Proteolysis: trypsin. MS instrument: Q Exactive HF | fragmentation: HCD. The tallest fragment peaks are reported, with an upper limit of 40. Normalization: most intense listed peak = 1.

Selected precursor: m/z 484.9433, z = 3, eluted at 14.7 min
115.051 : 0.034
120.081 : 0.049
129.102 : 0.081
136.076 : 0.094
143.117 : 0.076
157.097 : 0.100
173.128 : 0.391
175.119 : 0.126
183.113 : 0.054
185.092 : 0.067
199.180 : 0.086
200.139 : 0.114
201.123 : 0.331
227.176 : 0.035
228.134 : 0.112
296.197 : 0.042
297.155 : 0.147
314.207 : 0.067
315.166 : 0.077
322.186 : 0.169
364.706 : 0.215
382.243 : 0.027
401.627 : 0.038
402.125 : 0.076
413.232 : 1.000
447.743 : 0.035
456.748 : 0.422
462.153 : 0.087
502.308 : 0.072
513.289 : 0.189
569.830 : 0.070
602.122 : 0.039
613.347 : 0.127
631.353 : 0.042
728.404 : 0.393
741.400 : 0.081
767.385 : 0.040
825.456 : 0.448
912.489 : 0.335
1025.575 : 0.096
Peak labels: 175.119 (y1 +R); 502.308 (y4 +KQA); 631.353 (y5 +E); 728.404 (y6 +P); 364.706 (y6²⁺); 825.456 (y7 +P); 413.232 (y7²⁺); 912.489 (y8 +S); 456.748 (y8²⁺); 1025.575 (y9 +I); 513.289 (y9²⁺); 569.830 (y10²⁺ +I); 613.347 (y11²⁺ +S); 115.051 (b2 +GG); 228.134 (b3 +L); 315.166 (b4 +S); 447.743 (y8-H2O²⁺); 297.155 (b4-H2O); 200.139 (a3); 157.097 (internal-SP-CO); 173.128 (internal-LS-CO); 183.113 (internal-LS-H2O); 185.092 (internal-SP); 199.180 (internal-II-CO); 201.123 (internal-LS); 227.176 (internal-II); 296.197 (internal-LSI-H2O); 314.207 (internal-LSI)
Assignment: GGLSIISPPEKQAR (0.99)
Modifications: none
Elemental formula: C63H109N19O20
Calculated monoisotopic mass: 1451.8096 Da
Bonds covered: 10 of 13
Neutral mass: 1451.808 Da
Order taken from the database: K11-A13